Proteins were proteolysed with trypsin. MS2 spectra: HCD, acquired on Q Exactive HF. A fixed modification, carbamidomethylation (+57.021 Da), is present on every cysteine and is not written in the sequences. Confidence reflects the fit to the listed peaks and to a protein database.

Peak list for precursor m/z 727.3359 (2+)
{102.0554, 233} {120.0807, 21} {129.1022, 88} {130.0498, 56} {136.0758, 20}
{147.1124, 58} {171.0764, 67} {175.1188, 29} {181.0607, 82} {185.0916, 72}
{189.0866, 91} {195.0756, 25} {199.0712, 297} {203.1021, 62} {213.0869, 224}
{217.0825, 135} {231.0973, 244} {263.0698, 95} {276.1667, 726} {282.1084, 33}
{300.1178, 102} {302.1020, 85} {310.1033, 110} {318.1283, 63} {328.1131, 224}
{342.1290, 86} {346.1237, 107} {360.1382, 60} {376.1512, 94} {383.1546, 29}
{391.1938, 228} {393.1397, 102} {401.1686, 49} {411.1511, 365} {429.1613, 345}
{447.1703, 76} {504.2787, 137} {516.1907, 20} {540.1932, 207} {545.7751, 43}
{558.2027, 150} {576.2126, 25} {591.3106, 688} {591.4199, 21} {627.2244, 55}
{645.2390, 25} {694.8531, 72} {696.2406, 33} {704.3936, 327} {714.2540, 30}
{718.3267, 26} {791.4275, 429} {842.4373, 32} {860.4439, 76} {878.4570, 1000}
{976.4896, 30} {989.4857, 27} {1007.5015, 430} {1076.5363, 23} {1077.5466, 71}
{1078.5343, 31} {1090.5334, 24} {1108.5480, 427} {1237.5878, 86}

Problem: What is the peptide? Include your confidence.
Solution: ESETESSLSLDTR
Confidence in the match: secure, 99%
Runners-up: none

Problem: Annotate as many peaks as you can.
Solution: 878.4570 (y8) | 276.1667 (y2) | 591.3106 (y5) | 1007.5015 (y9) | 791.4275 (y7) | 1108.5480 (y10) | 429.1613 (b4-H2O) | 704.3936 (y6) | 199.0712 (b2-H2O) | 231.0973 (internal ET) | 102.0554 (a1) | 391.1938 (y3) | 213.0869 (internal ET-H2O) | 328.1131 (b3-H2O) | 558.2027 (b5-H2O) | 504.2787 (y4) | 217.0825 (b2) | 346.1237 (b3) | 189.0866 (a2) | 342.1290 (internal ETE-H2O) | 1237.5878 (y11) | 447.1703 (b4) | 860.4439 (y8-H2O) | 318.1283 (a3) | 203.1021 (internal ET-CO) | 360.1382 (internal ETE) | 545.7751 (y10-H2O++) | 175.1188 (y1) | 989.4857 (y9-H2O) | 718.3267 (prec-H2O++) | 645.2390 (b6-H2O) | 576.2126 (b5) | 1090.5334 (y10-H2O)

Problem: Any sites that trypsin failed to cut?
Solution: No, none.

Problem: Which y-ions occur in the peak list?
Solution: y1, y2, y3, y4, y5, y6, y7, y8, y9, y10 and y11.

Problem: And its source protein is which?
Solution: Protein TONNEAU 1b (TON1B, Q9FQ24), residues 157 to 169.

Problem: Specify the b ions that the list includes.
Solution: b2, b3, b4 and b5.